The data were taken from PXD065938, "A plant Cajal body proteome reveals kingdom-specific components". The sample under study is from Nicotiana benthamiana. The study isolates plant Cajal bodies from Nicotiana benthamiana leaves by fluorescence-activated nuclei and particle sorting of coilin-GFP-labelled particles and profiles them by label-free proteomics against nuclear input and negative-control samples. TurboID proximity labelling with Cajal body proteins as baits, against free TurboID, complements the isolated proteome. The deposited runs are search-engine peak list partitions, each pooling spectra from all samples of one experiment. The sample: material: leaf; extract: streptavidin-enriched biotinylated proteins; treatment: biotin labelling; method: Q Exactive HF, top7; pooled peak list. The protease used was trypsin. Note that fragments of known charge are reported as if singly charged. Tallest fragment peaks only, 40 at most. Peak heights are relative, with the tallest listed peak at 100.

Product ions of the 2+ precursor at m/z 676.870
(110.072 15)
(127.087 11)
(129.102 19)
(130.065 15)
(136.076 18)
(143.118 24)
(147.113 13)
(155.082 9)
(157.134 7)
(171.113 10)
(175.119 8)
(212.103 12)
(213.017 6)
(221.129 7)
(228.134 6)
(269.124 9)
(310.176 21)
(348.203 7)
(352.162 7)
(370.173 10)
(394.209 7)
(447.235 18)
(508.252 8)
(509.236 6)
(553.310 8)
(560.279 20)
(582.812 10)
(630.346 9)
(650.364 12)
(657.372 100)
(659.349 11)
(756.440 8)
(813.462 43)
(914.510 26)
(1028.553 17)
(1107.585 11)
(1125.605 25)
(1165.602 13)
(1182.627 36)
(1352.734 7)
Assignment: GIGPNTGVPLHYK [99%]
PTMs: none
Chemical formula: C62H97N17O17
Monoisotopic mass: 1351.7248 Da
Matched intensity: 79%
Protein match: peptidylprolyl isomerase (LOC104211985, A0A1U7V3B8)
Marked peaks:
- 110.072: immonium H
- 127.087: internal GP-CO
- 129.102: y1-H2O
- 136.076: immonium Y
- 143.118: a2
- 147.113: y1
- 155.082: internal GP
- 171.113: b2
- 212.103: internal PN
- 228.134: b3
- 269.124: internal GPN
- 310.176: y2
- 348.203: internal PLH
- 370.173: internal GPNT
- 447.235: y3
- 582.812: y11-H2O++
- 657.372: y5
- 756.440: y6
- 813.462: y7
- 914.510: y8
- 1028.553: y9
- 1107.585: y10-H2O
- 1125.605: y10
- 1165.602: y11-NH3
- 1182.627: y11
- 1352.734: precursor